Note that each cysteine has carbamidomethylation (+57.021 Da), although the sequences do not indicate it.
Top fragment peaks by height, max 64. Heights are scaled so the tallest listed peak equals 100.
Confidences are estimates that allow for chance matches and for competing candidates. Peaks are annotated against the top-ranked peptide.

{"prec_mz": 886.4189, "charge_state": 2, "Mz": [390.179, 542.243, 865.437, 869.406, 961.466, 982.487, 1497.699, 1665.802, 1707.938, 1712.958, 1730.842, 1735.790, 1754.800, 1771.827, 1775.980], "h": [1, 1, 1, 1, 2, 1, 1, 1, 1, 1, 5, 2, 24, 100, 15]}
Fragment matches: 390.18 [b3 +QFN], 1771.83 [parent]
Candidate peptides: {"QFNYTHICAGASAFGK": "low"}
Neutral mass: 1770.823 Da

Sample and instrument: Source organism: Homo sapiens. The study asks how hypoxia promotes glycolysis beyond HIF-1-driven transcription of glycolytic enzymes. Rate-limiting glycolytic enzymes were immunoprecipitated from Caco-2 intestinal epithelial cells kept in normoxia or hypoxia (1% O2), and their interactomes were analysed by mass spectrometry. Sample conditions: strain: Caco-2; material: cells. Peptides were generated by digestion with trypsin. Data were collected on Q Exactive. Peaks come from MaxQuant's processed lists, in which most multiply charged fragments are given as 1+.